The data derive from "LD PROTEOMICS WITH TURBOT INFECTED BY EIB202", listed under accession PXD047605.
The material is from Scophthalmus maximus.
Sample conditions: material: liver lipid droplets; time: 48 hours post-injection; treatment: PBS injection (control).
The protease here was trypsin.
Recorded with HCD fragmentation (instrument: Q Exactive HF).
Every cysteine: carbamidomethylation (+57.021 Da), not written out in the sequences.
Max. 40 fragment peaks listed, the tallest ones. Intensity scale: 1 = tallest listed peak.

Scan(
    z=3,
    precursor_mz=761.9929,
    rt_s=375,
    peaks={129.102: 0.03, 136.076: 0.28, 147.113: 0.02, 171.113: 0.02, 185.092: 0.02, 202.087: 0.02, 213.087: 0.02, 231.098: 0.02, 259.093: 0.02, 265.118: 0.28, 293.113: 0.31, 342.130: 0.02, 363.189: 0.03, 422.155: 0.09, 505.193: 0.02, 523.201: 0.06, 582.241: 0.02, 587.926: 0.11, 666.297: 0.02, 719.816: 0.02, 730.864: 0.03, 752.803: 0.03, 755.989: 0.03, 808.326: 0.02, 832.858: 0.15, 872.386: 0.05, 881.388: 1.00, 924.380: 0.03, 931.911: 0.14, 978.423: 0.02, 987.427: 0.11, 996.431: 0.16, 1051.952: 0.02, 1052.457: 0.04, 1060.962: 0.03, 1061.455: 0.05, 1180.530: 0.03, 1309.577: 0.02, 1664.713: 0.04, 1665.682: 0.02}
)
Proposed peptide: YEETPPEEEGAKEESSESEK
Conf.: 0.99
PTMs: none | Matched intensity: 91% | Bonds covered: 13 of 19 | Measured neutral mass: 2282.957 Da | Residues the ladder does not order: P6-E7, G10-A11, S15-E17, S18-E19
Explained peaks:
147.113	y1
363.189	y3
666.297	y6
924.380	y8
1052.457	y9
1180.530	y11
1309.577	y12
719.816	y13++
1664.713	y15
832.858	y15++
881.388	y16++
931.911	y17++
996.431	y18++
1060.962	y19++
293.113	b2
422.155	b3
523.201	b4
129.102	y1-H2O
872.386	y16-H2O++
987.427	y18-H2O++
1051.952	y19-H2O++
505.193	b4-H2O
265.118	a2
755.989	prec-H2O+++
213.087	internal-ET-H2O
231.098	internal-ET
259.093	internal-EE
582.241	internal-PPEEE
136.076	immonium Y
1061.455	y19++ isotope